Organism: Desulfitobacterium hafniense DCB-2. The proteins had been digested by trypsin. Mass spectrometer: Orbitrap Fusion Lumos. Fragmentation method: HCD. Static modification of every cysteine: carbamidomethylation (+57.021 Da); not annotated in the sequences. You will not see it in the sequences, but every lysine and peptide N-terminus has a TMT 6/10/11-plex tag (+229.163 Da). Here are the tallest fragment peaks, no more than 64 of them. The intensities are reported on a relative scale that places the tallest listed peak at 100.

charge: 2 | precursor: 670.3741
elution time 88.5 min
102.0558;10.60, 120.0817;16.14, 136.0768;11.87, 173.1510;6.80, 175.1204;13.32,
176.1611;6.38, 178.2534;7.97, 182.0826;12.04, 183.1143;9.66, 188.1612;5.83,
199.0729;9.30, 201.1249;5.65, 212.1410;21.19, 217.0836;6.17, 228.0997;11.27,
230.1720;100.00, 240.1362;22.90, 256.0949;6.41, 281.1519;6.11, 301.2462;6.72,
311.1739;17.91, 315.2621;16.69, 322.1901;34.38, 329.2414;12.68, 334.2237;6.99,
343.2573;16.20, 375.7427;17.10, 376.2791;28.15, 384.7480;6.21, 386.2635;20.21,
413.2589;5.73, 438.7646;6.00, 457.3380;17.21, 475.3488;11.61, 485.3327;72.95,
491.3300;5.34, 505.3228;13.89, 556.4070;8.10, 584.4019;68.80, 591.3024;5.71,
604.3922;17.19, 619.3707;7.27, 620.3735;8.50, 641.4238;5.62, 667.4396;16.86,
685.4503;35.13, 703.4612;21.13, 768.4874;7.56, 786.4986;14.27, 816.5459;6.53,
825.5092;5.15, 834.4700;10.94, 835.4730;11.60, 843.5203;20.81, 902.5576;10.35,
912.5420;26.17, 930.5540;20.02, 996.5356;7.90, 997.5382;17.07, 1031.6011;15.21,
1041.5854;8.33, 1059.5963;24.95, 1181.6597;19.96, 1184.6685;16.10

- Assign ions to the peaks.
  y1 +Y 182.0826 | y2 +V 281.1519 | b1 +V 329.2414 | b2 +G 386.2635 | b3 +V 485.3327 | b4 +V 584.4019 | b5 +T 685.4503 | b6 +T 786.4986 | b7 +G 843.5203 | b8 +S 930.5540 | b9 +E 1059.5963 | b5-18 667.4396 | b6-18 768.4874 | b7-18 825.5092 | b8-18 912.5420 | b9-18 1041.5854 | a1 301.2462 | a3 457.3380 | a4 556.4070 | a8 902.5576 | a9 1031.6011 | immonium E 102.0558 | immonium Y 136.0768 | tag ion 230.1720

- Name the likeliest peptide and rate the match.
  {"VGVVTTGSEVY": "secure"}